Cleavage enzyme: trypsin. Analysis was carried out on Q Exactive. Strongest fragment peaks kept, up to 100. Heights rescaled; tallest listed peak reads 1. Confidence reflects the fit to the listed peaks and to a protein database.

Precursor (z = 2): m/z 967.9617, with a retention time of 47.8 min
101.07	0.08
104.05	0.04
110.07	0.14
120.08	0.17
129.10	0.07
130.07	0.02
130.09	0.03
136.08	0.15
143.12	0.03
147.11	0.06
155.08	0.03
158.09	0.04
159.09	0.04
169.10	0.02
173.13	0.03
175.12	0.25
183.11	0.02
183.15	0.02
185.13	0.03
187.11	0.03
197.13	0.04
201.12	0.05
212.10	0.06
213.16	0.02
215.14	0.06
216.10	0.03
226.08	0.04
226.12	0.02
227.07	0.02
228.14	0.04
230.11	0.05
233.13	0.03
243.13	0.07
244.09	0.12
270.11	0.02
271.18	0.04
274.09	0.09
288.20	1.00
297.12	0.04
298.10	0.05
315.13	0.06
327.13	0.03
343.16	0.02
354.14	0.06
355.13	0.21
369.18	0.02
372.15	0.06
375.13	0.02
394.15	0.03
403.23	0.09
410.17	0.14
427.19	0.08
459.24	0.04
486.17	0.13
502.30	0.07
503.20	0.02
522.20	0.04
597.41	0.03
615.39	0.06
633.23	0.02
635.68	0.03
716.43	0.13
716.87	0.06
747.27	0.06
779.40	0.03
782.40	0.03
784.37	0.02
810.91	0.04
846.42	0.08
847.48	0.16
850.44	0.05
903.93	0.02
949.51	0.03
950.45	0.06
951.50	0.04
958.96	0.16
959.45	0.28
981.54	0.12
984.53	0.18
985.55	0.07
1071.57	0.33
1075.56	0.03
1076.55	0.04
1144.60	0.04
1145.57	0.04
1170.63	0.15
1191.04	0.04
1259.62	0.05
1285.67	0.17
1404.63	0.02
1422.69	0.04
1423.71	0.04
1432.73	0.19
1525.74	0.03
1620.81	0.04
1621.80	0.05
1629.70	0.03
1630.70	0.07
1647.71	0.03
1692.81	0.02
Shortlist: {"QDAGMFDVSHMTIVDLR": 0.99}
Modified residues: none; Monoisotopic mass: 1933.9026 Da; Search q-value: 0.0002; Neutral mass: 1933.909 Da
Annotation:
| m/z | ion |
|---|---|
| 288.20 | y2 |
| 1071.57 | y9 |
| 959.45 | precursor-17(2+) |
| 175.12 | y1 |
| 355.13 | b4-17 |
| 1432.73 | y12 |
| 984.53 | y8 |
| 120.08 | imm F |
| 1285.67 | y11 |
| 847.48 | y7 |
| 958.96 | precursor-18(2+) |
| 1170.63 | y10 |
| 110.07 | imm H |
| 716.43 | y6 |
| 486.17 | b5-17 |
| 244.09 | b2 |
| 403.23 | y3 |
| 101.07 | a1 |
| 846.42 | y15(2+) |
| 502.30 | y4 |
| 1630.70 | b15-17 |
| 716.87 | y12(2+) |
| 215.14 | internal TI |
| 615.39 | y5 |
| 747.27 | b7-18 |
| 315.13 | b3 |
| 354.14 | b4-18 |
| 372.15 | b4 |
| 298.10 | b3-17 |
| 104.05 | imm M |
| 197.13 | internal TI-18 |
| 810.91 | y14(2+) |
| 297.12 | b3-18 |
| 1620.81 | y14 |
| 271.18 | y2-17 |
| 158.09 | y1-17 |
| 226.08 | b2-18 |
| 394.15 | internal MFD |
| 782.40 | y13(2+) |
| 216.10 | a2 |
| 1647.71 | b15 |
| 187.11 | internal VS |
| 1629.70 | b15-18 |
| 633.23 | b6-17 |
| 169.10 | internal VS-18 |
| 503.20 | b5 |
| 227.07 | b2-17 |
| 903.93 | y16(2+) |
| 213.16 | internal IV |
| 375.13 | internal DAGM |